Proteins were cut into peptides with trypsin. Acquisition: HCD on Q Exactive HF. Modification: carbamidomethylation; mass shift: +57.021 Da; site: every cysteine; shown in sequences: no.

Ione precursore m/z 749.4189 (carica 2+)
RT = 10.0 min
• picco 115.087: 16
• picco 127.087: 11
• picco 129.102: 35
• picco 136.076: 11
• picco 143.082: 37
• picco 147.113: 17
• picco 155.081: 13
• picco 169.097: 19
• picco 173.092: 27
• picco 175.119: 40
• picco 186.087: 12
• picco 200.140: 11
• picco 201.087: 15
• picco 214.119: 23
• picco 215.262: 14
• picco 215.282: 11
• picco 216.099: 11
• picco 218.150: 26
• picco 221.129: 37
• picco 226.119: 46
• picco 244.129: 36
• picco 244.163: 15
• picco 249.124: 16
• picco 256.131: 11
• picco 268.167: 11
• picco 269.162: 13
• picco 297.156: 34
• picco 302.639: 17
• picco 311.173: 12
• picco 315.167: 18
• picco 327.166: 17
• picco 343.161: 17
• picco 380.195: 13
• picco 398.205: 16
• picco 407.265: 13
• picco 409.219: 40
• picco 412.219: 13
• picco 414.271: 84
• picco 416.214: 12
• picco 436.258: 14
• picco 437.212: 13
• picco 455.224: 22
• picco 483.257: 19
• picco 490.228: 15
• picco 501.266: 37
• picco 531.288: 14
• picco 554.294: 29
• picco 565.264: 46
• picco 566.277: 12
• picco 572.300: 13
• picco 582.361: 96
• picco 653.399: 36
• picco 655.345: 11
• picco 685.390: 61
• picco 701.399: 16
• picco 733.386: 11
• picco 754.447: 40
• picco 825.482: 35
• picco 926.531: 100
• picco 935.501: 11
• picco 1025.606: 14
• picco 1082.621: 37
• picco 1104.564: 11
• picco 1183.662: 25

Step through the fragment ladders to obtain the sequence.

Charge 2+ and m/z 749.4189 put the neutral mass of the precursor at 1496.823 Da.

The y ladder begins at 19.018 (water plus a proton) and is read from the C-terminus:
y1 147.113: +128.095 = K
y2 218.150: +71.037 = A
y4 414.271: +196.121 = a mass that would fit P + V
y6 582.361: +168.090 = a mass that would fit A + P
y7 653.399: +71.038 = A
y8 754.447: +101.048 = T
y9 825.482: +71.035 = A
y10 926.531: +101.049 = T
y11 1025.606: +99.075 = V
y12 1082.621: +57.015 = G
y13 1183.662: +101.041 = T
What remains between the final y ion and the whole peptide (MH+)? 314.17 = a mass that would fit K + W

For the b series, read from the N-terminus and start from a proton (1.007):
b2 143.082: +142.075 = possibly A + A
b3 244.129: +101.047 = T
b4 315.167: +71.038 = A
b5 416.214: +101.047 = T
b 572.300: +156.086 = a mass that would fit R, or G + V

Putting the steps together: <gap 142.075>TATGVTATA<gap 168.090><gap 196.121>AK. This is not a full sequence.

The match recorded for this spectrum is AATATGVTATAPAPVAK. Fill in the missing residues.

Gap 142.075 -> AA (142.074)
Gap 168.090 -> PA (168.090)
Gap 196.121 -> PV (196.121)
Whole peptide: calculated 1496.820 Da, measured 1496.823.

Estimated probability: 0.99
Matched peaks: a2 115.087, y1-H2O 129.102, b2 143.082, y1 147.113, internal AT-H2O 155.081, internal AP 169.097, internal AT 173.092, y2-H2O 200.140, y2 218.150, b3-H2O 226.119, b3 244.129, internal APV 268.167, b4-H2O 297.156, b4 315.167, b5-H2O 398.205, y4 414.271, b5 416.214, internal PAPVA 436.258, b6-H2O 455.224, b7-H2O 554.294, b7 572.300, y6 582.361, y7 653.399, b8-H2O 655.345, y8 754.447, y9 825.482, y10 926.531, y11 1025.606, y12 1082.621, y13 1183.662